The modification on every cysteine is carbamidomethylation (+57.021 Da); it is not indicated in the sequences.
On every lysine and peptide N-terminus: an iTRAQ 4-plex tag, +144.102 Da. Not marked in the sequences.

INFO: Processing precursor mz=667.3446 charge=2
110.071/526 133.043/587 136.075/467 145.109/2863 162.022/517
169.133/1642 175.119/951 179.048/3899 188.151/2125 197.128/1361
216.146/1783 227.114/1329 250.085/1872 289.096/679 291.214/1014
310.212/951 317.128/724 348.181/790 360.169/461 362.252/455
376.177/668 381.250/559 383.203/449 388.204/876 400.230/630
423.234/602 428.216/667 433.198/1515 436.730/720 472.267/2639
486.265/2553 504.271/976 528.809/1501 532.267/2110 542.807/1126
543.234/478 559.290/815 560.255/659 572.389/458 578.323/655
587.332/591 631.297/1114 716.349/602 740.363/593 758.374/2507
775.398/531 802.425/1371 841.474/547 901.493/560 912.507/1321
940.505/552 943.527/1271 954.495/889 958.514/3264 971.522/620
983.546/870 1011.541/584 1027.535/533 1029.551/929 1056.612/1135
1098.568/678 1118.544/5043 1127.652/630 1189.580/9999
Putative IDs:
#1 ACGVSRPVIAC (very high, 99%)
PTMs: only the fixed ones; Molecular formula: C52[13C]3H96N17[15N]O16S2; Theoretical neutral mass: 1332.6764 Da; Mass error: -1.3 ppm; Explained intensity: 60%; Backbone bonds with an ion: 9 of 10; Source protein: NHP2-like protein 1 (Snu13, Q9D0T1); Peptide ends: one end was not made by the enzyme
Assignments: 179.048 y1 +C | 250.085 y2 +A | 559.290 y5 +PVI | 802.425 y7 +SR | 901.493 y8 +V | 958.514 y9 +G | 1118.544 y10 +C | 216.146 b1 +A | 376.177 b2 +C | 433.198 b3 +G | 532.267 b4 +V | 775.398 b6 +SR | 388.204 b6^2 | 436.730 b7^2 +P | 971.522 b8 +V | 486.265 b8^2 | 542.807 b9^2 +I | 578.323 b10^2 +A | 940.505 y9-H2O | 758.374 b6-NH3 | 428.216 b7-NH3^2 | 954.495 b8-NH3 | 188.151 a1 | 348.181 a2 | 504.271 a4 | 943.527 a8 | 169.133 int. PV-CO | 197.128 int. PV | 310.212 int. PVI | 317.128 int. CGV | 381.250 int. PVIA | 400.230 int. GVSR | 133.043 immonium C(cam) | 145.109 tag ion

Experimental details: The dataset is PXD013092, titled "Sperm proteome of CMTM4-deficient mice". The sample derives from Mus musculus. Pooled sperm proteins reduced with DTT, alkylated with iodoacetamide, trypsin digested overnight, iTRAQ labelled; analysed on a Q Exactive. The sample: material: sperm; itraq mix: Cmtm4 knockout and wild type. Proteins were subjected to digestion with trypsin. The experiment used Q Exactive as its mass spectrometer.